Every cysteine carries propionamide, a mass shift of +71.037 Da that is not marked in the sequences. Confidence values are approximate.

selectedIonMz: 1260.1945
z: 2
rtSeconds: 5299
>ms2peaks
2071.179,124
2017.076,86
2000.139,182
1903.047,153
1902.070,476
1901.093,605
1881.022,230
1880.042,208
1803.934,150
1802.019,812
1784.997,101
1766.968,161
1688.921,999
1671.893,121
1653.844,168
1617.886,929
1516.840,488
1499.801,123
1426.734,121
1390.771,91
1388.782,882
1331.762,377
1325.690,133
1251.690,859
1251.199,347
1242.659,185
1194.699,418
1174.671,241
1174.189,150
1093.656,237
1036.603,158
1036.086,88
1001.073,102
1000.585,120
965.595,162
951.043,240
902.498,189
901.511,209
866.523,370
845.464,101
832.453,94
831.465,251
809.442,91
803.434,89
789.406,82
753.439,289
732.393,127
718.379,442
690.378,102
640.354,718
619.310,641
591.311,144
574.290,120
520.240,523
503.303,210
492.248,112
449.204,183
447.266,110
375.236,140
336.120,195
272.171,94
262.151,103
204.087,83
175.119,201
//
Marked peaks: 175.119 (y1); 262.151 (y2); 336.120 (b3); 375.236 (y3); 449.204 (b4); 492.248 (a5); 503.303 (y4); 520.240 (b5); 591.311 (a6); 619.310 (b6); 640.354 (y5); 718.379 (b7); 753.439 (y6); 809.442 (y14++); 831.465 (b8); 866.523 (y7); 901.511 (y16++); 902.498 (b9); 951.043 (y17++); 965.595 (y8); 1000.585 (y18++); 1036.086 (y19++); 1093.656 (y9); 1194.699 (y10); 1251.199 (precursor-H2O++); 1251.690 (precursor-NH3++); 1325.690 (b13); 1331.762 (y11); 1388.782 (y12); 1426.734 (b14); 1499.801 (y13-NH3); 1516.840 (y13); 1617.886 (y14); 1653.844 (b16); 1671.893 (y15-NH3); 1688.921 (y15); 1766.968 (b17); 1784.997 (y16-NH3); 1802.019 (y16); 1880.042 (b18); 1901.093 (y17); 2000.139 (y18); 2017.076 (b19); 2071.179 (y19)
Call: GDYLAVVLATQGHTQVLIHQLSR
How sure: almost certain
PTMs: none
Molecular formula: C112H183N33O33
Calculated mass: 2518.3656 Da
Explained intensity: 83%
Backbone bonds with an ion: 20 of 22
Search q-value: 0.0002
Organism: Homo sapiens
Observed mass: 2518.374 Da

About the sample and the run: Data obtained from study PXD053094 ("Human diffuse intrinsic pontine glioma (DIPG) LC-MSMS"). The sample derives from Homo sapiens. enzyme=trypsin. Measured on Q Exactive HF (HCD).